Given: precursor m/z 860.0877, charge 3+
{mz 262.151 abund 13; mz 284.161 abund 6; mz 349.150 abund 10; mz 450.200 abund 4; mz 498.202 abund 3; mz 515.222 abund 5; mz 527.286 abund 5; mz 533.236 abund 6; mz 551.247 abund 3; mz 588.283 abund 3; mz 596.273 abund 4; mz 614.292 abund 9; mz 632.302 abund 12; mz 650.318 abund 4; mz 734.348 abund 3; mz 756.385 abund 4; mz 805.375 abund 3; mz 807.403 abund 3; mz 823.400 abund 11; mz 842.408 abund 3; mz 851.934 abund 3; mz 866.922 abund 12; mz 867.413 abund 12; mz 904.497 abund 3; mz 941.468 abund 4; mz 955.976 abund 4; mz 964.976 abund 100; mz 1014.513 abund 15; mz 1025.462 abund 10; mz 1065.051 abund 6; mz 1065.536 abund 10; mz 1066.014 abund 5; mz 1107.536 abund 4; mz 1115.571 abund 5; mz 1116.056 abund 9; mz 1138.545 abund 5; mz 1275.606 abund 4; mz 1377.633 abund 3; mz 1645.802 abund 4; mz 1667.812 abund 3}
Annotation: 262.151 is y2, 284.161 is int PVS, 349.150 is b3, 450.200 is b4, 533.236 is b5-H2O, 551.247 is b5, 632.302 is b6-H2O, 650.318 is b6, 734.348 is y8, 805.375 is y9, 823.400 is y17²⁺, 866.922 is y18²⁺, 955.976 is y20-H2O²⁺, 964.976 is y20²⁺, 1014.513 is y21²⁺, 1025.462 is y11, 1065.051 is y22²⁺, 1115.571 is y23²⁺, 1138.545 is y12, 1275.606 is y13, 1645.802 is y17
Best match: YGQTTVPVSPTATHLGYASGVGGDSR
Conf.: strong, 90%
Modified residues: none; Formula: C111H172N32O39; Theoretical neutral mass: 2577.2459 Da; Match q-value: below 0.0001; Organism: Myxococcus xanthus; Neutral mass: 2577.241 Da; Order not fixed by the main ion series: Y1-Q3, P7-V8, P10-T13, G16-Y17, S19-D24, S25-R26

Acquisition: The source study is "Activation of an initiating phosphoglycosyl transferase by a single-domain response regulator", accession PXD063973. Sample from Myxococcus xanthus DK 1622. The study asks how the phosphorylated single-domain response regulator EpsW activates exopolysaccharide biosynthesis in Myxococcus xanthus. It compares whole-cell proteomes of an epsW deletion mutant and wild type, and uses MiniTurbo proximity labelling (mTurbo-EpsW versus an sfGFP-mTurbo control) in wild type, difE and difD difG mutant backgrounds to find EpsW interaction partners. The digestion used trypsin. Recorded with HCD fragmentation (instrument: Orbitrap Exploris 480).